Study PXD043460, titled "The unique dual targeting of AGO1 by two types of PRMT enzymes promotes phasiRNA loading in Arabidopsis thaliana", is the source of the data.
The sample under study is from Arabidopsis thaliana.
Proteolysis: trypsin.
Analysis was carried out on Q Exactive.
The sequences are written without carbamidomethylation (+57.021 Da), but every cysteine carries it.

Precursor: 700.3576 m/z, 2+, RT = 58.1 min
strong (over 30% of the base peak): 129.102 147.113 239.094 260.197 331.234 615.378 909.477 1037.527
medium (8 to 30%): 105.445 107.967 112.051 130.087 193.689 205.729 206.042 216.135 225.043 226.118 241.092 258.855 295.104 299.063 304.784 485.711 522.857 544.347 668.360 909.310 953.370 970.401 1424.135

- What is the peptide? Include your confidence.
  M[Oxidation]SKQYMANVALK (secure)

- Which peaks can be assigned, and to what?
  129.102: y1-H2O
909.477: y8
260.197: y2
147.113: y1
1037.527: y9
331.234: y3
615.378: y6
668.360: parent-CH4SO++
130.087: y1-NH3
485.711: b8++
970.401: b8
544.347: y5
953.370: b8-NH3
216.135: internal SK

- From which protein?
  Protein argonaute 1 (AGO1, O04379), residues 715 to 726; it is shared, with other genes numbering 2.

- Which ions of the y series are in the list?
  y1, y2, y3, y5, y6, y8 and y9.

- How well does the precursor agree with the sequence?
  Compared with the calculated m/z (700.3572), the error amounts to +0.5 ppm.

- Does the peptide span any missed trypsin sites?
  Number missed: 1, directly after K3.